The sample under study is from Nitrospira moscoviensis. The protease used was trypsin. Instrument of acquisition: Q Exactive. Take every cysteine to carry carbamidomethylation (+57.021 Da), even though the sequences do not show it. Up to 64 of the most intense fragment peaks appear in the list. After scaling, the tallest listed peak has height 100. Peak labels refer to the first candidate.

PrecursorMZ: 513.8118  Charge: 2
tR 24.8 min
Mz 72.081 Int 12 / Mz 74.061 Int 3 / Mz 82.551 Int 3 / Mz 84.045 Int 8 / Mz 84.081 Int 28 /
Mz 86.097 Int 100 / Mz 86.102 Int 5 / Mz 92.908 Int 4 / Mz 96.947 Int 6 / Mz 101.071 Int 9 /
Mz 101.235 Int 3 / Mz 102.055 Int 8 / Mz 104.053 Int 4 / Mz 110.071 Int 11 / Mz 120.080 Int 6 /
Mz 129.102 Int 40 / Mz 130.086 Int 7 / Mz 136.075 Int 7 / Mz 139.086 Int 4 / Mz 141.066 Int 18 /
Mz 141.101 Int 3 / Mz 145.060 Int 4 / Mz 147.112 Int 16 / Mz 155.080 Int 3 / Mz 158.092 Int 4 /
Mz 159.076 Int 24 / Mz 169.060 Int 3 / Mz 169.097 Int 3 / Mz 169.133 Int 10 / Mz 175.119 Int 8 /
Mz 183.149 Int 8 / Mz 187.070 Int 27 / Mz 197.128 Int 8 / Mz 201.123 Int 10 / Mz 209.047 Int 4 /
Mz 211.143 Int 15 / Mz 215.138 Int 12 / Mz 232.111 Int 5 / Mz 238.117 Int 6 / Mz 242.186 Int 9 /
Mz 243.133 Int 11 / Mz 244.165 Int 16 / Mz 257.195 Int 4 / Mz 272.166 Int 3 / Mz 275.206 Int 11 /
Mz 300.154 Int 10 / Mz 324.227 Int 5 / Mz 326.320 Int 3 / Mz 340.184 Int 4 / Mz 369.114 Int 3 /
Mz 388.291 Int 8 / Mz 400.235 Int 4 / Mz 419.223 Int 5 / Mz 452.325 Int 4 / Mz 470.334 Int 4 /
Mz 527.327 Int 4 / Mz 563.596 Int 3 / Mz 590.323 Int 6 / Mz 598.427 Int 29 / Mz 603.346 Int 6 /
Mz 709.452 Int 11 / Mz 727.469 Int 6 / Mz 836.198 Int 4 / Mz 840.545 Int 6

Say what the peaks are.
86.097 → immonium L/I
129.102 → y(1)-H2O
598.427 → y(5)
84.081 → immonium K-NH3
187.070 → b(2)
159.076 → a(2)
147.112 → y(1)
211.143 → int PL
215.138 → int EI-CO
243.133 → int EI
709.452 → y(6)-H2O
275.206 → y(2)
300.154 → b(3)
242.186 → int LK
84.045 → immonium E-H2O
102.055 → immonium E
388.291 → y(3)
183.149 → int PL-CO
130.086 → y(1)-NH3
727.469 → y(6)
840.545 → y(7)
324.227 → int PLL
257.195 → y(2)-H2O
340.184 → int IEP
452.325 → int PLLK
169.060 → b(2)-H2O

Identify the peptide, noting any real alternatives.
GEIEPLLKK (99%)

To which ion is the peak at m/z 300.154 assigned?
The m/z 300.154 peak is b(3), meaning the first 3 residues (GEI), charge 1+.

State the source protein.
Glutaredoxin (grxD, A0A0K2GHQ0), residues 95 to 103.

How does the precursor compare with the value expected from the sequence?
m/z calculated: 513.8133. Resulting error: -3.0 ppm.